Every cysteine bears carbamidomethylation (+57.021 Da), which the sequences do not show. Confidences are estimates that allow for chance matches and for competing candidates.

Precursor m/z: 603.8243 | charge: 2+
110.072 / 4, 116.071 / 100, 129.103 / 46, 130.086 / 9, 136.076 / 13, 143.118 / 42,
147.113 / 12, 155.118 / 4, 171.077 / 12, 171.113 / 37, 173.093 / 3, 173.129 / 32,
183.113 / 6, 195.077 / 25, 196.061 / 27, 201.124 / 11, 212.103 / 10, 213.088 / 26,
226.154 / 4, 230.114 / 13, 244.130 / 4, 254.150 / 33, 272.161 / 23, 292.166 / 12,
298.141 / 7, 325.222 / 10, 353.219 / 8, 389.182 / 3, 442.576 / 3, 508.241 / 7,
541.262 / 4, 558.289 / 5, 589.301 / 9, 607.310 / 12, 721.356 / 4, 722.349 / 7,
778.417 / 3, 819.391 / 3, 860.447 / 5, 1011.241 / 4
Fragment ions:
  116.071 y1 +P
  230.114 y2 +N
  171.113 b2 +VA
  272.161 b3 +T
  212.103 y2-H2O
  213.088 y2-NH3
  819.391 y7-NH3
  254.150 b3-H2O
  353.219 b4-H2O
  860.447 b8-H2O
  143.118 a2
  173.093 internal AT
  173.129 internal TV-CO
  183.113 internal TV-H2O
  201.124 internal TV
  244.130 internal KD
  292.166 internal YK
  508.241 internal YKDT
  136.076 immonium Y
Peptide call: VATVYKDTVNP
Chance of being right: 0.90
Molecular formula: C54H87N13O18 | Theoretical neutral mass: 1205.6292 Da | Error: +4.0 ppm | Explained intensity: 65% | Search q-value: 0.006 | Precursor neutral mass: 1205.634 Da

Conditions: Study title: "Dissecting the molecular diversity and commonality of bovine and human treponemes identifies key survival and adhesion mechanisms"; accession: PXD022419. Experimental condition: material: cell pellet. The protease here was trypsin. Acquired on Q Exactive.